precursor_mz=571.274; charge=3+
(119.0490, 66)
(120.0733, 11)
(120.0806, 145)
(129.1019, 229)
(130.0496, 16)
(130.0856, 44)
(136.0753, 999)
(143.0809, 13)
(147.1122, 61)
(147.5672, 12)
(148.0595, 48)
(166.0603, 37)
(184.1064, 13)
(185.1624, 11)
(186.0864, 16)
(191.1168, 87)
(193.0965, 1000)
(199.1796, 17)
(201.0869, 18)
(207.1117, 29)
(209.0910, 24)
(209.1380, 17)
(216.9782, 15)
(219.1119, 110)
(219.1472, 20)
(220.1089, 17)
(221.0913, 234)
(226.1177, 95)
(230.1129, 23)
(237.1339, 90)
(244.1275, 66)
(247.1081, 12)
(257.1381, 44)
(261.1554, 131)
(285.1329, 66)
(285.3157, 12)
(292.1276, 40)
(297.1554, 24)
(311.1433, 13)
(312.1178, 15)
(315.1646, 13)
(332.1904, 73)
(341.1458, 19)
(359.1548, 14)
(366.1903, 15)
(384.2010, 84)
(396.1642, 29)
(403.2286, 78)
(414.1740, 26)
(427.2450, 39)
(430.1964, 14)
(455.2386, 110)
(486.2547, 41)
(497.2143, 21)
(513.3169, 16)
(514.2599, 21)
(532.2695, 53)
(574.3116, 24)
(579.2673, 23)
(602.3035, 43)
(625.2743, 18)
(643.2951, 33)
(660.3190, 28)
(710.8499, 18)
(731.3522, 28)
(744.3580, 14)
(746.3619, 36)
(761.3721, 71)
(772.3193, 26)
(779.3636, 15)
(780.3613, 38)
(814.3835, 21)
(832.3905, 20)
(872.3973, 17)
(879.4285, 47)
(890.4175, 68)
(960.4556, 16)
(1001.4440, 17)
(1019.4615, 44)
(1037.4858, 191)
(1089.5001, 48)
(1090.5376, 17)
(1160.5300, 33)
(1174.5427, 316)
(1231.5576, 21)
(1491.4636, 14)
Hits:
#1 GYAFVHFETQEAANK | 0.99
Calculated mass: 1710.8002 Da | Bond coverage: 11 of 14 | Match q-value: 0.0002 | Neutral mass: 1710.800 Da | Stretches of unproven order: G1-Y2, F4-V5, T9-Q10
Annotation:
193.0965: a2
136.0753: imm(Y)
1174.5427: y10
221.0913: b2
129.1019: y1-H2O
1037.4858: y9
120.0806: imm(F)
261.1554: y2
219.1119: int AF
455.2386: int AFVH
237.1339: int VH
191.1168: int AF-CO
384.2010: int FVH
403.2286: y4
332.1904: y3
761.3721: y7
890.4175: y8
285.1329: int HF
244.1275: y2-NH3
147.1122: y1
532.2695: y5
257.1381: int HF-CO
130.0856: y1-NH3
292.1276: b3
746.3619: y13++
643.2951: y6-NH3
396.1642: int HFE-H2O
414.1740: int HFE
230.1129: int TQ
579.2673: y10-NH3++
514.2599: y5-H2O
341.1458: int ETQ-H2O
201.0869: int EA
710.8499: y12++
209.1380: int VH-CO
186.0864: int AN
359.1548: int ETQ
143.0809: int AA
315.1646: y3-NH3

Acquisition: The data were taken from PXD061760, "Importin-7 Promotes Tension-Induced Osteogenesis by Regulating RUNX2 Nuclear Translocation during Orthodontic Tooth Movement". The sample material stems from Rattus norvegicus. Sample details: material: bone marrow mesenchymal stem cells (lysate); pull-down: anti-IPO7 antibody; extract: immunoprecipitate. Proteins were subjected to digestion with trypsin. Acquisition instrument: Q Exactive. Fragment peaks have been charge-reduced to 1+ wherever their charge could be determined.